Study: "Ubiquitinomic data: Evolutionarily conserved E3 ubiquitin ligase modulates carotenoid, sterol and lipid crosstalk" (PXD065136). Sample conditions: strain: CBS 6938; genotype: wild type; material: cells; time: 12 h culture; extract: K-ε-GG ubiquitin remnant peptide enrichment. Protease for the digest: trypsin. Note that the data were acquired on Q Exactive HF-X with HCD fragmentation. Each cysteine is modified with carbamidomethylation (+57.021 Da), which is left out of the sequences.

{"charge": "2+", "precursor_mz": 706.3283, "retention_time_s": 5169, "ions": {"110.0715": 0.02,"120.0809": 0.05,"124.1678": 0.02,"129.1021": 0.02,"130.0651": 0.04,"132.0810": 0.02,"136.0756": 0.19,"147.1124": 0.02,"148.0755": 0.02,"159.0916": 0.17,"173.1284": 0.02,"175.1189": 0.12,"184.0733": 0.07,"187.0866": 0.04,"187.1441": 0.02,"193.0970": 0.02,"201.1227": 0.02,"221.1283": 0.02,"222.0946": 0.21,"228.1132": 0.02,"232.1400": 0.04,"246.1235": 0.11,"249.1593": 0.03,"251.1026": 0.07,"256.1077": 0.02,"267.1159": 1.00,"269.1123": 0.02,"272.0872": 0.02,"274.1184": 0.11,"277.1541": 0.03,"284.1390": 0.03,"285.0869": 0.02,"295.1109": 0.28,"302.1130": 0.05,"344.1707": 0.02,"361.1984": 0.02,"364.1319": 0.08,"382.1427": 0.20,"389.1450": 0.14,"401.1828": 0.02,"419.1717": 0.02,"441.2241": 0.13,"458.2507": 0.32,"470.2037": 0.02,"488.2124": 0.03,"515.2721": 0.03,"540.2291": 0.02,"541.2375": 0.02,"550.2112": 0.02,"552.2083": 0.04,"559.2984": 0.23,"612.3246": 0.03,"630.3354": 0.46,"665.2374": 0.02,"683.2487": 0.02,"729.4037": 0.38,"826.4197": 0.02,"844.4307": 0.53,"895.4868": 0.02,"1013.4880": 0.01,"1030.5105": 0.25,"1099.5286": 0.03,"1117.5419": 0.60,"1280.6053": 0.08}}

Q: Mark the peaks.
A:
  175.1189 y1 +R
  361.1984 y2 +W
  458.2507 y3 +P
  559.2984 y4 +T
  630.3354 y5 +A
  729.4037 y6 +V
  844.4307 y7 +D
  1030.5105 y8 +W
  1117.5419 y9 +S
  1280.6053 y10 +Y
  295.1109 b2 +MY
  382.1427 b3 +S
  683.2487 b5 +WD
  344.1707 y2-NH3
  441.2241 y3-NH3
  612.3246 y5-H2O
  826.4197 y7-H2O
  1013.4880 y8-NH3
  1099.5286 y9-H2O
  364.1319 b3-H2O
  550.2112 b4-H2O
  665.2374 b5-H2O
  267.1159 a2
  246.1235 int SW-CO
  251.1026 int YS
  256.1077 int SW-H2O
  274.1184 int SW
  284.1390 int PW
  302.1130 int WD
  389.1450 int SWD
  401.1828 int WDV
  488.2124 int SWDV
  552.2083 int YSWD
  136.0756 immonium Y
  159.0916 immonium W

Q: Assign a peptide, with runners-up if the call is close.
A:
1. MYSWDVATPWR: secure

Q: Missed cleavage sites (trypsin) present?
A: No.

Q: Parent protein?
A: Extracellular metalloproteinase (A0A0F7SER1), residues 590 to 600.

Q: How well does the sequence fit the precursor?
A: The error is +2.1 ppm relative to the theoretical m/z of 706.3268.

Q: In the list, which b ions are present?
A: b2, b3 and b5.